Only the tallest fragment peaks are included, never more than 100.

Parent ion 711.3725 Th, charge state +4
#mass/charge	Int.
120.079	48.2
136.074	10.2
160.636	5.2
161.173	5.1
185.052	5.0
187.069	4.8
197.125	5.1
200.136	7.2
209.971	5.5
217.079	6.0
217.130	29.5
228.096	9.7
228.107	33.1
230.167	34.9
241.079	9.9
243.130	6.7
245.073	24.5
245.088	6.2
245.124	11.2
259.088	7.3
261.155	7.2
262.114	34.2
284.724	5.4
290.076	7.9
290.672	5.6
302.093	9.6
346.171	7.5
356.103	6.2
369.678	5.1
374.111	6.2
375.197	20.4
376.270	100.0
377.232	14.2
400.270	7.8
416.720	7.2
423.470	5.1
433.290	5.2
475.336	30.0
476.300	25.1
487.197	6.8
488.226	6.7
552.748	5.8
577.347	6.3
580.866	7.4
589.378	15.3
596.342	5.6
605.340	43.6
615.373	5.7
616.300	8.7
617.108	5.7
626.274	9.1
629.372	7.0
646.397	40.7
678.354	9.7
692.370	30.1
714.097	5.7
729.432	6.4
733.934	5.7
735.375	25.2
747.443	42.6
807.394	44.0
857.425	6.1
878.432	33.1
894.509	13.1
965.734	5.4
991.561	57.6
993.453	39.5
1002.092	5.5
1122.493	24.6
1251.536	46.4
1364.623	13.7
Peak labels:
376.270: y1
991.561: y7
120.079: imm. F
1251.536: b9
807.394: b5
605.340: b3
747.443: y5
646.397: y4
993.453: b7
230.167: tag ion
262.114: internal FN
878.432: b6
692.370: b4
475.336: y2
217.130: internal PF-CO
476.300: b2
1122.493: b8
245.073: internal DE
375.197: internal LFN
589.378: y3
377.232: b1
1364.623: b10
894.509: y6
245.124: internal PF
241.079: internal EE-H2O
302.093: internal DAD
616.300: internal PFTGNV
346.171: internal PFT
259.088: internal EE
261.155: internal LF
629.372: y4-NH3
487.197: internal DEEL
243.130: internal EL
729.432: y5-H2O
577.347: a3
374.111: internal DEE
356.103: internal DEE-H2O
217.079: internal ES
187.069: internal DA
Top candidate: [+229.1629]-FVESDADEELLFNIPFTGNVK[+229.1629] [strong]
Molecular formula: C125[13C]8H202N26[15N]2O40
Precursor mass error: -8.2 ppm
Intensity explained: 79%
Cleavages seen: 17 of 20
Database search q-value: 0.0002
Protein match: PITH domain-containing protein 1 (Pithd1, Q8BWR2)
Position in protein: 67-87
Taxon: Mus musculus
Measured neutral mass: 2841.461 Da
Residues whose order the peaks leave open: L11-I14

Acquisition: In terms of species, the sample is from Mus musculus. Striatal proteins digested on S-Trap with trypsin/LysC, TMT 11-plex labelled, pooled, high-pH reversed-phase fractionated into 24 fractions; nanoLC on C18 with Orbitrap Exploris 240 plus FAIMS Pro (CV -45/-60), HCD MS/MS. Sample conditions: run type: fraction series; material: striatum; mixed conditions: vehicle + L-dopa and sitagliptin + L-dopa; fraction: fraction 03. The sample was digested using trypsin. Instrument = Orbitrap Exploris 240; fragmentation = HCD.